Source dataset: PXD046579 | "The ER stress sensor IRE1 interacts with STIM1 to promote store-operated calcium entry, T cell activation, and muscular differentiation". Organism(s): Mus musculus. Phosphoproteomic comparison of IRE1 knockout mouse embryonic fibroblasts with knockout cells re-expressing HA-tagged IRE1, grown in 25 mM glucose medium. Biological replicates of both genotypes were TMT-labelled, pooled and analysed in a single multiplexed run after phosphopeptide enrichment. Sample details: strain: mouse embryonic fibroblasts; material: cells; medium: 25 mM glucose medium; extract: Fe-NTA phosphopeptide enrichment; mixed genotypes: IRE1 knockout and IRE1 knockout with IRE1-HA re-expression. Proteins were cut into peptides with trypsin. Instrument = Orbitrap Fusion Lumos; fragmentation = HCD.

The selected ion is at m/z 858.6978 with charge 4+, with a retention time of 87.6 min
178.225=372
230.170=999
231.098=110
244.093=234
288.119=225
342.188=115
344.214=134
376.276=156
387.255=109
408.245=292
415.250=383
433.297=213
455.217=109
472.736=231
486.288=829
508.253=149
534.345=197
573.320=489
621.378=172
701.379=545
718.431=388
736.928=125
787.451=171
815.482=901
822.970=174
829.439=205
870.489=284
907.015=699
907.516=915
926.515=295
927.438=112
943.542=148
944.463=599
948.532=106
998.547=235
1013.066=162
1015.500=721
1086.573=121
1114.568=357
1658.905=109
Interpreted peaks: 230.170 tag ion; 231.098 TE internal; 244.093 QD internal; 288.119 TEG internal; 344.214 b1; 376.276 y1; 387.255 a2; 408.245 y6^2+; 415.250 b2; 433.297 y2; 486.288 b3; 534.345 y3; 573.320 b4; 621.378 y4; 701.379 b5; 718.431 y5; 736.928 y10^2+; 787.451 y11^2+; 815.482 y6; 822.970 y12^2+; 829.439 b6; 907.015 y14^2+; 907.516 y14^2+ isotope; 926.515 y7-NH3; 927.438 b7-NH3; 943.542 y7; 944.463 b7; 1015.500 b8; 1086.573 a9; 1114.568 b9
Proposed peptides:
  [+229.1629]-NAASQQDAVTEGAM[+15.9949]PAATGK[+229.1629]DQPPSTGK[+229.1629] - 99%
Modifications: a TMT 6/10/11-plex tag on the N-terminus, oxidation on M14, a TMT 6/10/11-plex tag on K20 and a TMT 6/10/11-plex tag on K28
Calculated mass: 3430.7607 Da
Share of listed intensity explained: 85%
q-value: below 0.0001
Source protein: Myb-binding protein 1A (Mybbp1a, Q7TPV4)
Position in protein: 1195-1222
Species: Mus musculus
Measured neutral mass: 3430.762 Da